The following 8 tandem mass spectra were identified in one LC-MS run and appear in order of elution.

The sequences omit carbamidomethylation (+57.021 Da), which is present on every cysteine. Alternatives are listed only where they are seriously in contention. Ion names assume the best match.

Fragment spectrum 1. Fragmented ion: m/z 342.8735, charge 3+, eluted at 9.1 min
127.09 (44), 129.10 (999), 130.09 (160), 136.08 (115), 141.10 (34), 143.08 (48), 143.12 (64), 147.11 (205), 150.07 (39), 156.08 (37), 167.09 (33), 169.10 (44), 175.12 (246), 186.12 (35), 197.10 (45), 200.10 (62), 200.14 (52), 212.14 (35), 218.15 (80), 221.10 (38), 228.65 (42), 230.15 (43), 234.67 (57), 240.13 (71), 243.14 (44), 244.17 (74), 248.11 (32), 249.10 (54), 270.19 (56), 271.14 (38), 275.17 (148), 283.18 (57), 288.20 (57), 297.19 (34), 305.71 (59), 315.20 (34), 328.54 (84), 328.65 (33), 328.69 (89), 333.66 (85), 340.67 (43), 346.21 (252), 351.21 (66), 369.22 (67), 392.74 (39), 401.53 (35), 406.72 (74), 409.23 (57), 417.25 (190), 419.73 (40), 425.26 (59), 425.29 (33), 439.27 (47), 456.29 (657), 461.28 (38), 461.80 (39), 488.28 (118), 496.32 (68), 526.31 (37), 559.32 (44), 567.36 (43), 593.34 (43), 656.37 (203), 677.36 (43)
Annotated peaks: 129.10 y1-H2O+ | 130.09 y1-NH3+ | 147.11 y1+ | 186.12 b3++ | 200.10 internal-AAG | 200.14 y2-H2O+ | 218.15 y2+ | 240.13 internal-PAA | 243.14 b2+ | 271.14 internal-AAAG | 275.17 y3+ | 297.19 internal-KPA | 346.21 y4+ | 392.74 y9++ | 417.25 y5+ | 425.29 internal-KKPA | 488.28 y6+ | 559.32 y7+ | 593.34 b6-NH3+ | 656.37 y8+
Sequence: [Carbamyl]-AKKPAAAAGAK 99%
Theoretical neutral mass: 1025.5982 Da

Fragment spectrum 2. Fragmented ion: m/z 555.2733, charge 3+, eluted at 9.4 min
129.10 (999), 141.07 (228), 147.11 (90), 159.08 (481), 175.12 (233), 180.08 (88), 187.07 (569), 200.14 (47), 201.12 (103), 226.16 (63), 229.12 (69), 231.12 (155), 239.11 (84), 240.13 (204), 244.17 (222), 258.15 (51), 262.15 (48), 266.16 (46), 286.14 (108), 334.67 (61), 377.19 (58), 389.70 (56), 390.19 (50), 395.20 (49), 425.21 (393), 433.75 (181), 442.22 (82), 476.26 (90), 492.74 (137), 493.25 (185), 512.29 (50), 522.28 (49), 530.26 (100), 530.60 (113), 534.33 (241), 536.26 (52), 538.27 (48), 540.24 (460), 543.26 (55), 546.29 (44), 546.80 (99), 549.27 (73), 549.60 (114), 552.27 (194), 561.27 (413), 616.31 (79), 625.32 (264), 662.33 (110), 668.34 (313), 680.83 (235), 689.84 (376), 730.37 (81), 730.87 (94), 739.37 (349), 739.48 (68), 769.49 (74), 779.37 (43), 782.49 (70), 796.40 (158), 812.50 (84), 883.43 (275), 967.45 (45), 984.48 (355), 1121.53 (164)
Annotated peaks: 159.08 a2+ | 175.12 y1+ | 187.07 b2+ | 201.12 internal-EV-CO | 229.12 internal-EV | 239.11 internal-HT | 258.15 a3+ | 262.15 y2+ | 266.16 internal-KH | 286.14 b3+ | 334.67 y5++ | 377.19 internal-EKH-H2O | 389.70 y6-H2O++ | 390.19 y6-NH3++ | 395.20 internal-EKH | 425.21 y3+ | 442.22 y7++ | 492.74 y8++ | 493.25 y12+++ | 536.26 y13+++ | 540.24 y4+ | 549.27 parent-H2O+++ | 549.60 parent-H2O+++ M+1 | 552.27 y9-H2O++ | 561.27 y9++ | 616.31 y10-H2O++ | 625.32 y10++ | 662.33 b6-H2O+ | 668.34 y5+ | 680.83 y11-H2O++ | 689.84 y11++ | 730.37 y12-H2O++ | 730.87 y12-NH3++ | 739.37 y12++ | 779.37 y6-NH3+ | 796.40 y6+ | 883.43 y7+ | 967.45 y8-NH3+ | 984.48 y8+ | 1121.53 y9+
Sequence: GEVEKHTSQKDYSR 99%
Theoretical neutral mass: 1662.7962 Da

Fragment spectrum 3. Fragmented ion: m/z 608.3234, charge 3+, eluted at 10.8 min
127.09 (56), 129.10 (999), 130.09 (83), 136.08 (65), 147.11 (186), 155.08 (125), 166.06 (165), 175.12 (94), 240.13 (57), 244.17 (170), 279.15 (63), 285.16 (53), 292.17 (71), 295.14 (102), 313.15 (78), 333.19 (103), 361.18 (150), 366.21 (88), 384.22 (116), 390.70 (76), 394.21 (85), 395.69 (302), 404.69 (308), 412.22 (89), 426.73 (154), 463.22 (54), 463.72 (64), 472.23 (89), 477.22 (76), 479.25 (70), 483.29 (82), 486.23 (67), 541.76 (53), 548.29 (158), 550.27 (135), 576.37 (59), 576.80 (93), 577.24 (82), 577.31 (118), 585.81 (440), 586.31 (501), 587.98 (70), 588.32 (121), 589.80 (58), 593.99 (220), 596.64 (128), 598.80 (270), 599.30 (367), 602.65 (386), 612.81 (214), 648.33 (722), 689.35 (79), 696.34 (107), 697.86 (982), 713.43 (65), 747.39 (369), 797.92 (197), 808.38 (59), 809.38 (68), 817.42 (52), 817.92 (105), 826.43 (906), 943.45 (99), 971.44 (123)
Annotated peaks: 175.12 y1+ | 313.15 b3-NH3+ | 333.19 y3+ | 412.22 b4-NH3+ | 426.73 y7++ | 548.29 y9++ | 602.65 parent-NH3+++ | 612.81 y10++ | 648.33 y11++ | 689.35 y12-NH3++ | 696.34 y6+ | 697.86 y12++ | 747.39 y13++ | 797.92 y14++ | 817.42 y15-H2O++ | 817.92 y15-NH3++ | 826.43 y15++
Sequence: [Carbamyl]-KGTVVAEKDRPHEGTR 99%
Theoretical neutral mass: 1821.9446 Da

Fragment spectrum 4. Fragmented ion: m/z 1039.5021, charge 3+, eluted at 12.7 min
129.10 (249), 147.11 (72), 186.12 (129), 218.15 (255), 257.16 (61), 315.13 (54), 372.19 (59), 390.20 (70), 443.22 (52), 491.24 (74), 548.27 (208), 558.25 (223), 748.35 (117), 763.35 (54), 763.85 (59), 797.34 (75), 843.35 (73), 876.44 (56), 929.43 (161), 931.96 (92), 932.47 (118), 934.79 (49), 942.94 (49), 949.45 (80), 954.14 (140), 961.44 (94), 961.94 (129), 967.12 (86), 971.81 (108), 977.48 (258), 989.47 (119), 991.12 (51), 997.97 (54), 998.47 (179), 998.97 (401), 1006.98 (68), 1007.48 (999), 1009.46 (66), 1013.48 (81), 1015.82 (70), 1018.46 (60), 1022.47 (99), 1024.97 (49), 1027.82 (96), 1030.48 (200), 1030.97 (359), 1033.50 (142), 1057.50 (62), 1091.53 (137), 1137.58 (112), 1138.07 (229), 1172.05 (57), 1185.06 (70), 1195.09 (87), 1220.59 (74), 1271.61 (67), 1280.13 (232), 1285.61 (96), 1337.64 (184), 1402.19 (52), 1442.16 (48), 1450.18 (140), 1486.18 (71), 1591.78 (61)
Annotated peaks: 129.10 y1-H2O+ | 147.11 y1+ | 218.15 y2+ | 257.16 internal-AGK | 315.13 b4+ | 372.19 y4-H2O+ | 390.20 y4+ | 443.22 b5+ | 491.24 y5+ | 548.27 y6+ | 558.25 b6+ | 748.35 y8+ | 763.35 b15++ | 763.85 b15++ M+1 | 843.35 b9+ | 876.44 y9+ | 931.96 y18++ | 932.47 y18++ M+1 | 949.45 b19++ | 977.48 y29+++ | 989.47 y19++ | 1013.48 b20++ | 1015.82 y30+++ | 1033.50 parent-H2O+++ | 1091.53 y11+ | 1137.58 y22++ | 1138.07 y22++ M+1 | 1185.06 b23++ | 1220.59 b24++ | 1271.61 y25-NH3++ | 1280.13 y25++ | 1337.64 y26++ | 1450.18 b29++ | 1591.78 y16+
Sequence: ADAGKDGNNPAKN[Deamidated]RDASTLQSQKAEGTGDAK 98%
Theoretical neutral mass: 3115.4766 Da

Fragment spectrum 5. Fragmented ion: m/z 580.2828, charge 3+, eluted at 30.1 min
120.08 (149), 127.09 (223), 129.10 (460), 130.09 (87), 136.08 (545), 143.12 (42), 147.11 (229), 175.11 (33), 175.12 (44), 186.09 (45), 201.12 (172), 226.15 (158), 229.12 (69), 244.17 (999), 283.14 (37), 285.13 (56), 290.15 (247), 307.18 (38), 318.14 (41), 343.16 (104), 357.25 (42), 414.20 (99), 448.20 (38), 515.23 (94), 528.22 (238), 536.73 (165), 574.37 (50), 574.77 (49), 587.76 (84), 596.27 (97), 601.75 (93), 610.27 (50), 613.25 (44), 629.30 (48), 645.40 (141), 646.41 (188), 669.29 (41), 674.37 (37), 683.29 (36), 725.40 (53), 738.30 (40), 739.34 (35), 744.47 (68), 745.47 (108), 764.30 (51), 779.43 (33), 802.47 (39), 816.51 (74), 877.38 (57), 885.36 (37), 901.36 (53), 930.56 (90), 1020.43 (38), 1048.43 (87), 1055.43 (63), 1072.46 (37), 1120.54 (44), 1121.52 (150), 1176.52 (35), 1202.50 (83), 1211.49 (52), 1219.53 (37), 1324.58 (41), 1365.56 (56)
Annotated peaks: 120.08 F immonium | 129.10 y1-H2O+ | 130.09 y1-NH3+ | 136.08 Y immonium | 147.11 y1+ | 226.15 y2-H2O+ | 244.17 y2+ | 285.13 internal-FH | 307.18 a2+ | 318.14 b2-NH3+ | 357.25 y3+ | 448.20 internal-YFH | 528.22 b8-NH3++ | 536.73 b8++ | 601.75 b9-NH3++ | 610.27 b9++ | 629.30 y10++ | 683.29 b10-NH3++ | 739.34 b5-NH3+ | 1055.43 b8-NH3+ | 1072.46 b8+ | 1120.54 y9+ | 1202.50 b9-NH3+ | 1219.53 b9+ | 1365.56 b10-NH3+
Sequence: [Carbamyl]-KYFHHNSDFYIPK 99%
Theoretical neutral mass: 1737.8263 Da

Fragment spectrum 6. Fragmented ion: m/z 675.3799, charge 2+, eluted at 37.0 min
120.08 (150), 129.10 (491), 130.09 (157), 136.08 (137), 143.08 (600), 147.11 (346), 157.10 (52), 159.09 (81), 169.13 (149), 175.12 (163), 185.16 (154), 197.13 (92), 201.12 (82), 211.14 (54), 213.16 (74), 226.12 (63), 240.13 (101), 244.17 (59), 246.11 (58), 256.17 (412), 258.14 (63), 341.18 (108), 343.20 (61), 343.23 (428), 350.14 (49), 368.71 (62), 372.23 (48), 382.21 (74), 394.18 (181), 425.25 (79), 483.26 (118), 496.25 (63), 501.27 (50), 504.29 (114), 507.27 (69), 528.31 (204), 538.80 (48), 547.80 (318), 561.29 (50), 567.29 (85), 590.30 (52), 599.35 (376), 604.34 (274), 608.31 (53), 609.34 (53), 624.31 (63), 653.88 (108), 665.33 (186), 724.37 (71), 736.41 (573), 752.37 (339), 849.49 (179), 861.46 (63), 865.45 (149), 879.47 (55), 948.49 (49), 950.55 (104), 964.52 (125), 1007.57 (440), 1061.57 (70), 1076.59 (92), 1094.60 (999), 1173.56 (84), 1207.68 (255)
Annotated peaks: 129.10 y1-H2O+ | 130.09 y1-NH3+ | 143.08 b1+ | 147.11 y1+ | 169.13 internal-PV-CO | 197.13 internal-PV | 201.12 internal-LS | 226.12 internal-QP | 240.13 internal-LSG-H2O | 246.11 internal-SGT | 256.17 b2+ | 258.14 internal-LSG | 343.20 b3+ | 343.23 y3+ | 368.71 y7++ | 382.21 b4-H2O+ | 394.18 internal-HAGQ | 425.25 y8++ | 483.26 b5-H2O+ | 501.27 b5+ | 504.29 y10++ | 528.31 y5+ | 538.80 y11-H2O++ | 547.80 y11++ | 599.35 y6+ | 604.34 y12++ | 736.41 y7+ | 849.49 y8+ | 861.46 b9-H2O+ | 879.47 b9+ | 950.55 y9+ | 1007.57 y10+ | 1076.59 y11-H2O+ | 1094.60 y11+ | 1207.68 y12+
Sequence: [Carbamyl]-VLSGTIHAGQPVK 99%
Theoretical neutral mass: 1348.7463 Da

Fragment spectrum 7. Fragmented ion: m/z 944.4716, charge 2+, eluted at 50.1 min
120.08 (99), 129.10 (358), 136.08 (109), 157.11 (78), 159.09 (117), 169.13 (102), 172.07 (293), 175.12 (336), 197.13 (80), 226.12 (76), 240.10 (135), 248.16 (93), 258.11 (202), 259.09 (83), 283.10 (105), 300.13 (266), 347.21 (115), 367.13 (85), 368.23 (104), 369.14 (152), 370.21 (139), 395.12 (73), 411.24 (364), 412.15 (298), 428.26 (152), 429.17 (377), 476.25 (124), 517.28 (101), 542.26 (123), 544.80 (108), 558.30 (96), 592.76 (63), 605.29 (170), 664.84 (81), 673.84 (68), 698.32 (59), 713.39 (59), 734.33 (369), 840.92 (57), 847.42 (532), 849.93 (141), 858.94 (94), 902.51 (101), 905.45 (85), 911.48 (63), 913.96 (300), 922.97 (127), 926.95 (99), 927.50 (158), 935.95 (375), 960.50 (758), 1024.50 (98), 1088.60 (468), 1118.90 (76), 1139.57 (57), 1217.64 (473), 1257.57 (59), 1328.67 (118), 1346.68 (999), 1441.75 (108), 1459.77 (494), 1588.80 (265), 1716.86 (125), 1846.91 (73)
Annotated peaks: 157.11 y1-H2O+ | 172.07 b1+ | 175.12 y1+ | 240.10 internal-QE-H2O | 258.11 internal-QE | 259.09 internal-EE | 283.10 b2-NH3+ | 300.13 b2+ | 347.21 y3+ | 412.15 b3-NH3+ | 429.17 b3+ | 476.25 y4+ | 542.26 b4+ | 544.80 y9++ | 605.29 y5+ | 664.84 y11-H2O++ | 673.84 y11++ | 734.33 y6+ | 847.42 y7+ | 849.93 y14-H2O++ | 858.94 y14++ | 935.95 parent-NH3++ | 960.50 y8+ | 1024.50 b8-NH3+ | 1088.60 y9+ | 1217.64 y10+ | 1328.67 y11-H2O+ | 1346.68 y11+ | 1441.75 y12-H2O+ | 1459.77 y12+ | 1588.80 y13+ | 1716.86 y14+
Sequence: [Carbamyl]-QQEIEEKLIEEETAR 99%
Theoretical neutral mass: 1886.9222 Da

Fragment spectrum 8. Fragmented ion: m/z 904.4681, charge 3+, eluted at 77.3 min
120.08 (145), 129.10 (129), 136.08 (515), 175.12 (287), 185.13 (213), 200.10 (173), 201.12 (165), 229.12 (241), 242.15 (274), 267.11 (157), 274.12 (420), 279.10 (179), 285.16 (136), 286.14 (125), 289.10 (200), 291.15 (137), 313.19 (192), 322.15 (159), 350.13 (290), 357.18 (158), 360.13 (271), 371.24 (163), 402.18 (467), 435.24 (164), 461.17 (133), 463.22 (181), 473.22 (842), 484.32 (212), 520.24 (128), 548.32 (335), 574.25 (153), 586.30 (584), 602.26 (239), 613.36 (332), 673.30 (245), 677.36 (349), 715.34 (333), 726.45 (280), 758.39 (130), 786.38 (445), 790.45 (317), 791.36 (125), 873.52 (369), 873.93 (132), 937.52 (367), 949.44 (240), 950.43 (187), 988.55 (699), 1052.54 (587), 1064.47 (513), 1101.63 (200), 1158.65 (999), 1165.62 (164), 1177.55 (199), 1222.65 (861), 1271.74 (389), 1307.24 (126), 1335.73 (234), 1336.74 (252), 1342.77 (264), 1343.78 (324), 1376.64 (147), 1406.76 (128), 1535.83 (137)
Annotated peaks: 120.08 F immonium | 136.08 Y immonium | 175.12 y1+ | 185.13 internal-AI | 200.10 internal-QA | 201.12 internal-DL-CO | 229.12 internal-DL | 242.15 internal-LQ | 274.12 b2+ | 279.10 internal-YD | 286.14 internal-GLD | 289.10 internal-CQ | 313.19 internal-QAI | 322.15 y2+ | 350.13 internal-AYD | 357.18 internal-DLQ | 360.13 internal-CQA | 371.24 y3-CH4SO+ | 402.18 b3+ | 435.24 y3+ | 463.22 internal-AYDL | 473.22 b4+ | 484.32 y4-CH4SO+ | 520.24 internal-YDLQ | 548.32 y4+ | 586.30 b5+ | 613.36 y5-CH4SO+ | 677.36 y5+ | 715.34 b6+ | 726.45 y6-CH4SO+ | 758.39 a7+ | 786.38 b7+ | 790.45 y6+ | 873.52 y7-CH4SO+ | 937.52 y7+ | 949.44 b8+ | 988.55 y8-CH4SO+ | 1052.54 y8+ | 1064.47 b9+ | 1101.63 y9-CH4SO+ | 1158.65 y10-CH4SO+ | 1165.62 y9+ | 1177.55 b10+ | 1222.65 y10+ | 1271.74 y11-CH4SO+ | 1335.73 y11+ | 1336.74 y11+ M+1 | 1342.77 y12-CH4SO+ | 1343.78 y12-CH4SO+ M+1 | 1376.64 b12+ | 1406.76 y12+
Sequence: ICQAIEAYDLQALGLDFLELLM[Oxidation]R 99%
Theoretical neutral mass: 2710.3710 Da

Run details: organism=Homo sapiens. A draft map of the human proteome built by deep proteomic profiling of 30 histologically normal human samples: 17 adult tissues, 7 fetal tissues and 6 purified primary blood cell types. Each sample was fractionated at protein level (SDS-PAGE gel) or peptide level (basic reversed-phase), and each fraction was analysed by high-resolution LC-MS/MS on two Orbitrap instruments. Conditions of this sample: clinical group: histologically normal; time: adult; material: natural killer cells; extract: basic reversed-phase peptide fractionation; method: basic reversed-phase fractionation, LTQ Orbitrap Elite; fraction: 03. Proteolytic enzyme: trypsin. Fragmentation technique: HCD.